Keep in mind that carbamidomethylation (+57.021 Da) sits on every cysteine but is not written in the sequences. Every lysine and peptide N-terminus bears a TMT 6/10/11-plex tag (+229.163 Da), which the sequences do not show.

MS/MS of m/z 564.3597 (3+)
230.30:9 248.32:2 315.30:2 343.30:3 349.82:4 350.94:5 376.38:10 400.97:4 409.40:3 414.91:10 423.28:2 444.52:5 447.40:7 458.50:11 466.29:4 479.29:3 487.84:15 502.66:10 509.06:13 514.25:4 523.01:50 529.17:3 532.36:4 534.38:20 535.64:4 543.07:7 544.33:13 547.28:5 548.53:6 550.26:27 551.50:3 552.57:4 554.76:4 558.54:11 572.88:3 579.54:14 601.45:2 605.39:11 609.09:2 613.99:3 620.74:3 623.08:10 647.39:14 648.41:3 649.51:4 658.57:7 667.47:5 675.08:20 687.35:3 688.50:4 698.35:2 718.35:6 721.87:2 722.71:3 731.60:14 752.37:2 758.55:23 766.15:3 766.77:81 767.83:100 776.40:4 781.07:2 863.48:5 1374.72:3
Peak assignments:
ion	m/z
y(1) +K	376.38
y(2) +A	447.40
y(3) +S	534.38
y(4) +L	647.39
y(5) +E	776.40
y(6) +S	863.48
y(8)²⁺ +KQ	675.08
b(1) +I	343.30
b(2)²⁺ +K	350.94
b(3)²⁺ +Q	414.91
b(4)²⁺ +S	458.50
b(5)²⁺ +E	523.01
b(6)²⁺ +L	579.54
b(7)²⁺ +S	623.08
b(8)²⁺ +A	658.57
y(5)-H2O	758.55
parent-H2O³⁺	558.54
y(4) 13C	648.41
Peptide candidates: {"IKQSELSAK": "99%"}
Mods: only the fixed ones | Molecular formula: C67[13C]12H138N15[15N]3O21 | Mass error: -1.5 ppm | Species: Homo sapiens | Measured neutral mass: 1690.057 Da

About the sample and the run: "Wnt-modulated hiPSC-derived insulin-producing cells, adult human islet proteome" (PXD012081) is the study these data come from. The analysed material came from Homo sapiens. Experimental condition: run type: fraction series; material: hiPSC-derived pancreatic endocrine cells and adult pancreatic islets (mixed in TMT pool); extract: basic pH reversed-phase peptide fraction. Protease: trypsin. Fragmentation: CID; instrument: Orbitrap Fusion. MS2 resolution: low (0.5 m/z tolerance).